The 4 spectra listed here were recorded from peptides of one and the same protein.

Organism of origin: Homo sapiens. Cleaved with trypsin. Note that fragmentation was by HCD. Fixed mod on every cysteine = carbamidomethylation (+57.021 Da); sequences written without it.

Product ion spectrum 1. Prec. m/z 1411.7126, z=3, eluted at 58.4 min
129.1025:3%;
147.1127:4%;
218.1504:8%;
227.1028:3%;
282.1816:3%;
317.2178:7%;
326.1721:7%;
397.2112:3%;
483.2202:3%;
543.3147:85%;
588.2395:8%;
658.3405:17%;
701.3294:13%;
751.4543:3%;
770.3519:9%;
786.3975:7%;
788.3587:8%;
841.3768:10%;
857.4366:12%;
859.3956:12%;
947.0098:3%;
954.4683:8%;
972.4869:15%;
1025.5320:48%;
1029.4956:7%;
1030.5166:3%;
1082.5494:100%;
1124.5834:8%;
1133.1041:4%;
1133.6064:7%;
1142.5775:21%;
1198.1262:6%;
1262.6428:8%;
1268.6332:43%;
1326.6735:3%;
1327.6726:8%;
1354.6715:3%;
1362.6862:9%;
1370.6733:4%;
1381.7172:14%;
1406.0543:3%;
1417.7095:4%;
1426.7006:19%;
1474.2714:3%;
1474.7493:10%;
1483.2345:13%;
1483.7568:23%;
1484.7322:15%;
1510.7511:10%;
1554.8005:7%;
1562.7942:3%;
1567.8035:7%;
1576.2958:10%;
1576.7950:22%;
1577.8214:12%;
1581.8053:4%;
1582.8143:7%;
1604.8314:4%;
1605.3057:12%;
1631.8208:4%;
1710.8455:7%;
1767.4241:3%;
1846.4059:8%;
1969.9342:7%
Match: ETYGHLSALGIGGNKPALISWVEEEAELWGPAAQDPEVAK
Probability: 0.99
Annotation: {"y11": 1082.55, "y5": 543.31, "y10": 1025.53, "y12": 1268.63, "b29 2+ isotope": 1576.80, "b11": 1142.58, "b27 2+": 1426.70, "y6": 658.34, "b9": 972.49, "y13": 1381.72, "b28 2+": 1483.23, "b6": 701.33, "y8": 857.44, "b16-H2O": 1577.82, "b8": 859.40, "b28-NH3 2+": 1474.75, "b29 2+": 1576.30, "b8-H2O": 841.38, "y14": 1510.75, "b7-H2O": 770.35, "b5": 588.24, "b7": 788.36, "y2": 218.15, "b9-H2O": 954.47, "b11-H2O": 1124.58, "y7": 786.40, "internal PEV": 326.17, "b29-NH3 2+": 1567.80, "y3": 317.22, "b22 2+ isotope": 1133.61, "b10": 1029.50, "y16": 1710.85, "y15 isotope": 1582.81, "b14": 1370.67, "b22 2+": 1133.10, "b30 2+": 1604.83, "y1": 147.11, "y15": 1581.81, "b27-H2O 2+": 1417.71, "internal PAL": 282.18, "y1-H2O": 129.10, "b19 2+": 947.01, "internal PE": 227.10, "internal PAAQD": 483.22, "b25 2+": 1326.67, "b28-H2O 2+": 1474.27, "prec-NH3 3+": 1406.05, "internal PEVA": 397.21}

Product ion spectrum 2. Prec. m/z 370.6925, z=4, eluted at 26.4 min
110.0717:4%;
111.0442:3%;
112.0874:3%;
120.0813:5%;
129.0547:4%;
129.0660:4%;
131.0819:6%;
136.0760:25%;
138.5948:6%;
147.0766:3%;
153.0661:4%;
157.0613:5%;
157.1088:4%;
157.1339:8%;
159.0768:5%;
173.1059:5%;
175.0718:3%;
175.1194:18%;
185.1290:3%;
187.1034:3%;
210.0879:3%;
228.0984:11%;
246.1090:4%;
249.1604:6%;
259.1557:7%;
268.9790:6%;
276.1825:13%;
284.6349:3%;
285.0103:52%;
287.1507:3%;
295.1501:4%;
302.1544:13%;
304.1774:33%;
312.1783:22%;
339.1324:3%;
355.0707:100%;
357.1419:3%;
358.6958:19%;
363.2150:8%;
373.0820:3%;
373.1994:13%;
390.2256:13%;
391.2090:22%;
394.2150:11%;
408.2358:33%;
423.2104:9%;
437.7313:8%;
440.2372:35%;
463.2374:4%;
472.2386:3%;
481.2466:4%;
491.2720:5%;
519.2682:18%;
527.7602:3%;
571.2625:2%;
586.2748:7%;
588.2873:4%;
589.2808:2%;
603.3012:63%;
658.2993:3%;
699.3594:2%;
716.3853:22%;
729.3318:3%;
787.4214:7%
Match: RFSQSSALYQHR
Probability: 0.99
Annotation: {"y4": 603.30, "y3": 440.24, "b2": 304.18, "immonium Y": 136.08, "y5": 716.39, "b3": 391.21, "y2": 312.18, "y5 2+": 358.70, "b4": 519.27, "y1": 175.12, "b3-H2O": 373.20, "a2": 276.18, "y4 2+": 302.15, "y6 2+": 394.22, "internal SSA-H2O": 228.10, "y3-NH3": 423.21, "internal AL-CO": 157.13, "y7 2+": 437.73, "a3": 363.22, "y6": 787.42, "y4-NH3": 586.27, "internal SA-CO": 131.08, "a4": 491.27, "internal SA": 159.08, "internal SS-H2O": 157.06, "immonium F": 120.08, "y1-H2O": 157.11, "y8 2+": 481.25, "b5-H2O": 588.29, "internal SSA": 246.11, "y2-NH3": 295.15, "immonium H": 110.07, "internal SS-CO": 147.08, "y8-H2O 2+": 472.24, "immonium R-NH3": 112.09, "b3-H2O 2+": 187.10, "internal SS": 175.07, "internal AL": 185.13, "b2-NH3": 287.15, "y5-NH3": 699.36}

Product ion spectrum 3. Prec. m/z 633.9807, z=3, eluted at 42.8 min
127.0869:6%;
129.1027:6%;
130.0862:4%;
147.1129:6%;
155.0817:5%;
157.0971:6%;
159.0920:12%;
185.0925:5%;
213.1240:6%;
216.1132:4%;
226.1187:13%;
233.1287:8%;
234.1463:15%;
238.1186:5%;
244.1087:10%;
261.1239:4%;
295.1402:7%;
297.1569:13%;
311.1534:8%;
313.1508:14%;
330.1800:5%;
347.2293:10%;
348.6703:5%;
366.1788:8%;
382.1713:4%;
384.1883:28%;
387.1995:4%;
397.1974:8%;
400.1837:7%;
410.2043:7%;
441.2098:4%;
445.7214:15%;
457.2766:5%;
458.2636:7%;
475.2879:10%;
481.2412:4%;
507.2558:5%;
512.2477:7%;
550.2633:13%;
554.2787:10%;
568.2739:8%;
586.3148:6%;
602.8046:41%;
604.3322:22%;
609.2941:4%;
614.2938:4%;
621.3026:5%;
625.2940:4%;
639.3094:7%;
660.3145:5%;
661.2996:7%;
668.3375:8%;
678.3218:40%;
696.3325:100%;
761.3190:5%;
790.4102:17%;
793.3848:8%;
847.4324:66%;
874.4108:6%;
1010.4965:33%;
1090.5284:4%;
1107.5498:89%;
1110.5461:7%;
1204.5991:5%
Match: SPQAPSAGPPYGWEQLSK
Probability: 0.95
Annotation: {"b8": 696.33, "y9": 1107.55, "y7": 847.43, "y10 2+": 602.80, "b8-H2O": 678.32, "y8": 1010.50, "b4": 384.19, "y5": 604.33, "y6": 790.41, "y2": 234.15, "b3": 313.15, "internal PQA": 297.16, "internal PQ": 226.12, "b6-H2O": 550.26, "immonium W": 159.09, "y4": 475.29, "y3": 347.23, "internal GW": 244.11, "y9 2+": 554.28, "a8": 668.34, "b9": 793.38, "internal PY-CO": 233.13, "b4-H2O": 366.18, "b6": 568.27, "b3-H2O": 295.14, "internal PSAGP": 410.20, "y4-NH3": 458.26, "b7": 639.31, "y1": 147.11, "a2": 157.10, "internal GP-CO": 127.09, "y5-H2O": 586.31, "y1-H2O": 129.10, "b7-H2O": 621.30, "y10": 1204.60, "b2": 185.09, "internal PSAGPP": 507.26, "internal GP": 155.08, "y4-H2O": 457.28, "y1-NH3": 130.09, "b5": 481.24, "internal GW-CO": 216.11, "internal PY": 261.12, "y6-NH3 2+": 387.20, "y9-NH3": 1090.53}

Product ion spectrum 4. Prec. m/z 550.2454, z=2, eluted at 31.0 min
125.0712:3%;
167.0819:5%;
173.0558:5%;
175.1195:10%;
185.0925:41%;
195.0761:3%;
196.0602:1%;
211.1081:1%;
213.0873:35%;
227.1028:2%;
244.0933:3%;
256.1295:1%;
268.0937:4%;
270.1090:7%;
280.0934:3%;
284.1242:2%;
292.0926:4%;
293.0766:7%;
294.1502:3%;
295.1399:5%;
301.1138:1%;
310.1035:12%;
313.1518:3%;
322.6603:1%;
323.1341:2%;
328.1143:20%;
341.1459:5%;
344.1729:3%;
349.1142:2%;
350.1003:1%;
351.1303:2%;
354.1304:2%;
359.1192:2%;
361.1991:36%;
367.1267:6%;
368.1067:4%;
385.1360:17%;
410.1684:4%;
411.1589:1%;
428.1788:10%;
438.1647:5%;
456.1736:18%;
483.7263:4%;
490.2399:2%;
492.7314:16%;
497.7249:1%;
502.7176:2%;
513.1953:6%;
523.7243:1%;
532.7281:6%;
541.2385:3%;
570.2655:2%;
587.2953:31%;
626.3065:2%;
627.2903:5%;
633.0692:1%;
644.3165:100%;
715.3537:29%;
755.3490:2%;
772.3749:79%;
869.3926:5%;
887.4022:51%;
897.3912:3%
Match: DPN[+0.9840]GAGPEWR
Probability: 0.99
Annotation: {"y5": 644.32, "y7": 772.37, "y8": 887.40, "a2": 185.09, "y2": 361.20, "b2": 213.09, "y4": 587.30, "y6": 715.35, "b3": 328.11, "b5": 456.17, "b4": 385.14, "y9 2+": 492.73, "b3-H2O": 310.10, "y1": 175.12, "a5": 428.18, "internal PN[+0.9840]G": 270.11, "b6": 513.20, "b4-H2O": 367.13, "y8-H2O": 869.39, "y5-NH3": 627.29, "internal PN[+0.9840]GA": 341.15, "b5-H2O": 438.16, "internal N[+0.9840]G": 173.06, "y9-H2O 2+": 483.73, "b4-NH3": 368.11, "prec-H2O 2+": 541.24, "b2-H2O": 195.08, "y2-NH3": 344.17, "internal N[+0.9840]GA": 244.09, "internal GPE": 284.12, "y5-H2O": 626.31, "y3": 490.24, "y4-NH3": 570.27, "internal PE": 227.10, "y7-NH3": 755.35, "internal N[+0.9840]GAG": 301.11, "y5 2+": 322.66}

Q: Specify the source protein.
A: Zinc finger protein 764 (ZNF764, Q96H86).

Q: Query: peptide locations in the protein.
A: DPNGAGPEWR (12-21), ETYGHLSALGIGGNKPALISWVEEEAELWGPAAQDPEVAK (57-96), SPQAPSAGPPYGWEQLSK (136-153), RFSQSSALYQHR (267-278).

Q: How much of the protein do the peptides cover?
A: Of 408 residues, they cover 80 (20%).